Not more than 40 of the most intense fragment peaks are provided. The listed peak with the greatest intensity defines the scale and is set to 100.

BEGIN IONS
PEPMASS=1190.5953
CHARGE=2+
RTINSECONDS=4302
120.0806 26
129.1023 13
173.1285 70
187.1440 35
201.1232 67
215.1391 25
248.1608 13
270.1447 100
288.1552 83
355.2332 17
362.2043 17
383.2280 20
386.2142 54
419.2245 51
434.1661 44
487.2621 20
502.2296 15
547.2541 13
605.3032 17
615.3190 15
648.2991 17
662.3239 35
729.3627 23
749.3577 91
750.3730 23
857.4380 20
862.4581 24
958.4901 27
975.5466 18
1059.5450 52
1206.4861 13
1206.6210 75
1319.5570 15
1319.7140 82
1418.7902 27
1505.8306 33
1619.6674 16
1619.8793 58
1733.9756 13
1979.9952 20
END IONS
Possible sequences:
  TLFGNDINSVLFTTQNQTPNR - very likely, 90%
PTMs: none; Elemental formula: C103H162N30O35; Error: -2.5 ppm; Protein match: Sucrase-isomaltase, intestinal (SI, P14410); Protein's organism: Homo sapiens; Precursor neutral mass: 2379.176 Da; Stretches of unproven order: T1-L2, N5-D6, I7-Q15, P19-R21
Fragment ions: [(386.2142, "y3"), (487.2621, "y4"), (615.3190, "y5"), (729.3627, "y6"), (215.1391, "b2"), (362.2043, "b3"), (419.2245, "b4"), (648.2991, "b6"), (187.1440, "a2"), (434.1661, "int(FGND)"), (120.0806, "imm F")]

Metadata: Source organism: Homo sapiens. Sample conditions: clinical group: histologically normal; time: fetal; material: gut; extract: basic reversed-phase peptide fractionation; method: basic reversed-phase fractionation, LTQ Orbitrap Elite; fraction: 02. Note that fragmentation was by HCD.